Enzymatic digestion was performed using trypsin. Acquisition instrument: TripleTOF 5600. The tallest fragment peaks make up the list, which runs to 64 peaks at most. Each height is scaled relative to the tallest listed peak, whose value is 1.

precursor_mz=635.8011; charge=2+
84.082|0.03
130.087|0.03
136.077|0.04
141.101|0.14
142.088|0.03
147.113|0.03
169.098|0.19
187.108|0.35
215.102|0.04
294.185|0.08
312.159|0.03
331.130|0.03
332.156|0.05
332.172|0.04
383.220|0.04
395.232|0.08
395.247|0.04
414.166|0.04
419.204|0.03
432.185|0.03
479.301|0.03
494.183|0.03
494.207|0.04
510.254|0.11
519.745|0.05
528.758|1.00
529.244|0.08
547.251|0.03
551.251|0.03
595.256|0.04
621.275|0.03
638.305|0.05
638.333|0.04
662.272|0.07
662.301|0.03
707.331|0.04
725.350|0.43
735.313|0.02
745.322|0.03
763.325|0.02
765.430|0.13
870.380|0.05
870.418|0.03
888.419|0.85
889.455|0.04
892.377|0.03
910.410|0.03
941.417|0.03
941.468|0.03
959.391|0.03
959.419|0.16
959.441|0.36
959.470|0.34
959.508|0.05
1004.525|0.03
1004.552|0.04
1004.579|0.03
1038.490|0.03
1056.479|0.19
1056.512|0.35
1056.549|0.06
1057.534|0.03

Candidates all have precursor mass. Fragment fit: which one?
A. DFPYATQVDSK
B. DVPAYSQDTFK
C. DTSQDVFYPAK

Option B: DVPAYSQDTFK.

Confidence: very high
Ions assigned: {"147.113": "y1", "294.185": "y2", "395.232": "y3", "510.254": "y4", "638.305": "y5", "725.350": "y6", "888.419": "y7", "959.441": "y8", "1056.512": "y9", "528.758": "y9++", "215.102": "b2", "312.159": "b3", "130.087": "y1-NH3", "707.331": "y6-H2O", "870.418": "y7-H2O", "1038.490": "y9-H2O", "519.745": "y9-H2O++", "959.419": "b9-H2O", "187.108": "a2", "141.101": "internal-PA-CO", "169.098": "internal-PA", "547.251": "internal-PAYSQ", "84.082": "Imm-K-NH3", "136.077": "Imm-Y"}